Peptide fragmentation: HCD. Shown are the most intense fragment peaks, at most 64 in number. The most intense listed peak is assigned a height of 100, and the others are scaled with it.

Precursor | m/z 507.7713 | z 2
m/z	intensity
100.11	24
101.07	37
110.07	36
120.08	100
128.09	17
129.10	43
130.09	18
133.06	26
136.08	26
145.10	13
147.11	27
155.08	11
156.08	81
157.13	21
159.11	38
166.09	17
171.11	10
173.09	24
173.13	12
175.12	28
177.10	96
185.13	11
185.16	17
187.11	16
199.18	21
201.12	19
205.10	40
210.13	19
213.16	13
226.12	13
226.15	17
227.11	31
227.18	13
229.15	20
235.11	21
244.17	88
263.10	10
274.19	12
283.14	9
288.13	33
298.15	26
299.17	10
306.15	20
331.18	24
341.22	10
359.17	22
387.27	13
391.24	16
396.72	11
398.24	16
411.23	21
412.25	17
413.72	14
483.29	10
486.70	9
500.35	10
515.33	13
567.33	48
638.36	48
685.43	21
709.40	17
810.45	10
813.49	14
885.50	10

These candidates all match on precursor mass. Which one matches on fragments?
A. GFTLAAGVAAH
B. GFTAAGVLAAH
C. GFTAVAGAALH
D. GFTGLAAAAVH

The answer is B, GFTAAGVLAAH.

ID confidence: 0.99
Fragment matches:
  110.07 immonium H
  120.08 immonium F
  145.10 int(TA-CO)
  155.08 int(TA-H2O)
  156.08 y1
  157.13 int(LA-CO)
  173.09 int(TA)
  177.10 a2
  185.13 int(LA)
  185.16 int(VL-CO)
  205.10 b2
  213.16 int(VL)
  227.11 y2
  288.13 b3-H2O
  298.15 y3
  299.17 int(AAGV)
  306.15 b3
  341.22 int(AGVL)
  359.17 b4-H2O
  396.72 y9-H2O 2+
  411.23 y4
  567.33 y6
  638.36 y7
  709.40 y8
  810.45 y9